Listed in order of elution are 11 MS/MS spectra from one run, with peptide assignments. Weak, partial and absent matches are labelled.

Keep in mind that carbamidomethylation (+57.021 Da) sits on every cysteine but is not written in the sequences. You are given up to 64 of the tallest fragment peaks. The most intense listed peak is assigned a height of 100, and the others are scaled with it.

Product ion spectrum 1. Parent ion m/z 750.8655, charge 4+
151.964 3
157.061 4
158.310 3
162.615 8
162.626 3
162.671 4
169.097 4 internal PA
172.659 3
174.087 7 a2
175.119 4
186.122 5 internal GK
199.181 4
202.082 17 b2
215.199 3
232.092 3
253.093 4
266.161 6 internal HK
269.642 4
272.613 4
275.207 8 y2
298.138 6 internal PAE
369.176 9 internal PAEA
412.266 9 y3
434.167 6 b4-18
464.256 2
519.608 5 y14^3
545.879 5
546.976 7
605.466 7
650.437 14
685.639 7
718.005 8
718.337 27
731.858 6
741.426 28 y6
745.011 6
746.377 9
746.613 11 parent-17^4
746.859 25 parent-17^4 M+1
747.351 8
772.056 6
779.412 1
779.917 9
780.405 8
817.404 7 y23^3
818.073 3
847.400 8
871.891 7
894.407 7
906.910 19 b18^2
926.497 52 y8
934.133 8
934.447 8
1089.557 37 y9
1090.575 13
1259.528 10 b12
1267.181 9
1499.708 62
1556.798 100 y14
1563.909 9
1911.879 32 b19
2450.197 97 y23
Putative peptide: NSSYVHGGLDNN[Deamidated]GKPAEAVYGQSEIHKK
Conf.: 75%
Runners-up: NSSYVHGGLDN[Deamidated]NGKPAEAVYGQSEIHKK - 10%
Localization is not certain.

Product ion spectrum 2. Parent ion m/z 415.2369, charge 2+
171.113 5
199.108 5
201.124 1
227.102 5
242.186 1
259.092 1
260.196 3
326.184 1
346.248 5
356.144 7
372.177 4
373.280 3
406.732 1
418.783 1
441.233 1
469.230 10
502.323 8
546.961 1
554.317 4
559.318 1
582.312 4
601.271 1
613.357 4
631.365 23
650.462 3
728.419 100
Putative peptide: no confident match

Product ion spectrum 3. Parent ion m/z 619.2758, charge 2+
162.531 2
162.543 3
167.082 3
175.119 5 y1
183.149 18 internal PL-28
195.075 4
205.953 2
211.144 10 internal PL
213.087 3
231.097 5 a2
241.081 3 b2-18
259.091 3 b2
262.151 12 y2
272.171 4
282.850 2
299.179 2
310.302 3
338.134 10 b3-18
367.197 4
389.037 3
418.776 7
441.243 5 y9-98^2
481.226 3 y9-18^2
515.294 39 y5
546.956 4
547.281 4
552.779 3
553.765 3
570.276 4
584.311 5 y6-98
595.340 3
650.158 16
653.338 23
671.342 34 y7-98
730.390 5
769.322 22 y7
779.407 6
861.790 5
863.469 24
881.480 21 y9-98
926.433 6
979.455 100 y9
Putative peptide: EEPLSS[Phospho]PGVSR
Conf.: 90%
Runners-up: EEPLS[Phospho]SPGVSR - 5%
Localization is not certain.
Modified residues: phosphorylation on S6
Molecular formula: C48H81N14O22P
Explained intensity: 66%
Specificity: one end was not made by the enzyme
Order not shown by the fragments: P3-L4, S5-S6, P7-V9

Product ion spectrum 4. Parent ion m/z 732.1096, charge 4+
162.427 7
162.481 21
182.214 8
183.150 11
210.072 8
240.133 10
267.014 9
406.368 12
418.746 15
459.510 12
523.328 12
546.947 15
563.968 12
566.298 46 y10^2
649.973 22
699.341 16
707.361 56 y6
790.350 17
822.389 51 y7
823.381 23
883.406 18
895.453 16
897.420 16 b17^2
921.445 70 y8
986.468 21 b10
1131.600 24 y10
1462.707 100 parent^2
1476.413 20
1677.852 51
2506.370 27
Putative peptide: AAADATKVEEKPS[Phospho]SVTQPLVDSSKEEK selected as M+1
Conf.: 25%
Runners-up: AAADATKVEEKPSS[Phospho]VTQPLVDSSKEEK selected as M+1 - 25%; AAADATKVEEKPSSVT[Phospho]QPLVDSSKEEK selected as M+1 - 5%
Localization is not certain.

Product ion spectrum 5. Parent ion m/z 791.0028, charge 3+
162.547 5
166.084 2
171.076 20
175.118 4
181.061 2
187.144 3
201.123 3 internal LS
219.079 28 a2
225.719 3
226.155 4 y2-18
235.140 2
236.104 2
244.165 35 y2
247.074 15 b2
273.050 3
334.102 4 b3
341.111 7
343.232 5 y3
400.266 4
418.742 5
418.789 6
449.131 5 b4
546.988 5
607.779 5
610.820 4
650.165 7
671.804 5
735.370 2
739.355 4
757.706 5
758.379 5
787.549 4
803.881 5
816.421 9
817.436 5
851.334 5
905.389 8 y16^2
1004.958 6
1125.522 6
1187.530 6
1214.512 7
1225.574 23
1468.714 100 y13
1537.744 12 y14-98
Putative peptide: DMSDLSSS[Phospho]PPGPYHQDAYVPK
Conf.: 55%
Runners-up: DMSDLS[Phospho]SSPPGPYHQDAYVPK - 25%; DMSDLSS[Phospho]SPPGPYHQDAYVPK - 5%
Localization is not certain.

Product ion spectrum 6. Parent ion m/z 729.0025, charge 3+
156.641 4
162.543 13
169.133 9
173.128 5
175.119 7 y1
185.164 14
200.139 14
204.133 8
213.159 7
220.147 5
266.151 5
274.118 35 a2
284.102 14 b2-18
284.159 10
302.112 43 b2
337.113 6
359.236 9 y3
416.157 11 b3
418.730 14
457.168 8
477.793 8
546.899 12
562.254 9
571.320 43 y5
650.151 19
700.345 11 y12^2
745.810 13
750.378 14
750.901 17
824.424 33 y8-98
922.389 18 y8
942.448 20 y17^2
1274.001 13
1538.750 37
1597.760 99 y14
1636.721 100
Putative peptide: DWNATPTTTFKPSS[Phospho]PDLAR
Conf.: 75%
Runners-up: DWNATPTTTFKPS[Phospho]SPDLAR - 15%
Localization is not certain.

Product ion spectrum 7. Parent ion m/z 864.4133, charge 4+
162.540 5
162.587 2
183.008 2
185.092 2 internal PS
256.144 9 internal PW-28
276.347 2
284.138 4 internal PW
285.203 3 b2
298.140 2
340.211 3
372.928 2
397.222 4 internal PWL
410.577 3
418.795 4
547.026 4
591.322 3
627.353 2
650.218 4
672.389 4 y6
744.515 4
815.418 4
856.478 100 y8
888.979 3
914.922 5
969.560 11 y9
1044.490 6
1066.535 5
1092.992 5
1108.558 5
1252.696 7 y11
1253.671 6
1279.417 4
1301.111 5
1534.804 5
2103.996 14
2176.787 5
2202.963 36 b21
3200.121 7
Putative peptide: RKPS[Phospho]PEPDGEGSASKLN[Deamidated]GEGQPWLPSPSEVLK
Conf.: 35%
Runners-up: RKPS[Phospho]PEPDGEGSASKLNGEGQPWLPSPSEVLK selected as M+1 - 15%
A deamidated peptide is hard to tell from a heavier isotope of the unmodified one.

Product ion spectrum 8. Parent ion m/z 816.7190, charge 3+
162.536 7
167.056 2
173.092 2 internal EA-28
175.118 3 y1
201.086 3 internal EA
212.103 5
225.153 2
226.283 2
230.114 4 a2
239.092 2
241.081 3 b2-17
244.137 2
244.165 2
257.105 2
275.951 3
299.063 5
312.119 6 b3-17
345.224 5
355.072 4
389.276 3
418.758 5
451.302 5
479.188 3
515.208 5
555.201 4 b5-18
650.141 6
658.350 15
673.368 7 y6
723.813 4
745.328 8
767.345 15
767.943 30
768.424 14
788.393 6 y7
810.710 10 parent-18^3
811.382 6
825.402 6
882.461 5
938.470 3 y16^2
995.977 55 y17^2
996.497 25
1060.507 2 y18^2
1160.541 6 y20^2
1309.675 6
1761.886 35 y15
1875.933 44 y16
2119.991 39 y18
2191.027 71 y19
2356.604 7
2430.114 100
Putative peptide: QEAEN[Deamidated]NLNTFRQDVDEAALNR
Conf.: 70%
Runners-up: QEAENNLN[Deamidated]TFRQDVDEAALNR - 10%
Localization is not certain.

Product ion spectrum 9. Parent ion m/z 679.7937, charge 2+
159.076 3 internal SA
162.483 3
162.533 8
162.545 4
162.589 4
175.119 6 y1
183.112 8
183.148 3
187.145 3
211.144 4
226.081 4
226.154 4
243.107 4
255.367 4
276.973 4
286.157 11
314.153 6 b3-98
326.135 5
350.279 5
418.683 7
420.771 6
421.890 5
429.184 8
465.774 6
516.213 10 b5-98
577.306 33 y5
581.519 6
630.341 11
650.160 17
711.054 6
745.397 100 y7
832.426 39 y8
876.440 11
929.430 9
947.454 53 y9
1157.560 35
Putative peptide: MS[Phospho]LDSPAPFSAR
Conf.: 90%
Modified residues: phosphorylation on S2
Molecular formula: C55H88N15O21PS
Explained intensity: 55%
Specificity: one end was not made by the enzyme
Order not shown by the fragments: M1-L3, P6-A7, P8-A11

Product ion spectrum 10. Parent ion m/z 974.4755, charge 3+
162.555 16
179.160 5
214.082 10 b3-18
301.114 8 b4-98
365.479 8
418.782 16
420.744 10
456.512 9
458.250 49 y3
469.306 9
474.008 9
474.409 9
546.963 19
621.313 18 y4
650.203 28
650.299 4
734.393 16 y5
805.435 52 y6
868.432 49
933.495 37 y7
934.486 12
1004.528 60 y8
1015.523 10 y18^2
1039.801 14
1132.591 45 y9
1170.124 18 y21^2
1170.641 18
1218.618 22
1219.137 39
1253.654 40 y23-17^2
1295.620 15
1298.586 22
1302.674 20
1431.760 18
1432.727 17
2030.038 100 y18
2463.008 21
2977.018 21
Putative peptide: SGSS[Phospho]PSPVLGQGEKVEGLQAQALYPWR
Conf.: 35%
Runners-up: SGSSPS[Phospho]PVLGQGEKVEGLQAQALYPWR - 30%; SGS[Phospho]SPSPVLGQGEKVEGLQAQALYPWR - 10%; S[Phospho]GSSPSPVLGQGEKVEGLQAQALYPWR - 10%
Localization is not certain.

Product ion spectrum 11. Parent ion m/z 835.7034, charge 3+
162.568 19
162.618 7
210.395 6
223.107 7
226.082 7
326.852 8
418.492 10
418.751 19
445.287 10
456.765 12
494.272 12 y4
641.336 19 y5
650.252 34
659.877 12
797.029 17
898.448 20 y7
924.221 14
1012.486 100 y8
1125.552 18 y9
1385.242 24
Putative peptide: S[Phospho]YDKVDFSSAEAINQEFFATR
Conf.: 30%
Runners-up: SYDKVDFS[Phospho]SAEAINQEFFATR - 30%; SYDKVDFSS[Phospho]AEAINQEFFATR - 25%
Localization is not certain.

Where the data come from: The specimen is from Carassius carassius. Recorded for this sample: material: brain; extract: phosphopeptides (TiO2 enrichment). Protein digestion was performed with trypsin. The experiment used Q Exactive as its mass spectrometer.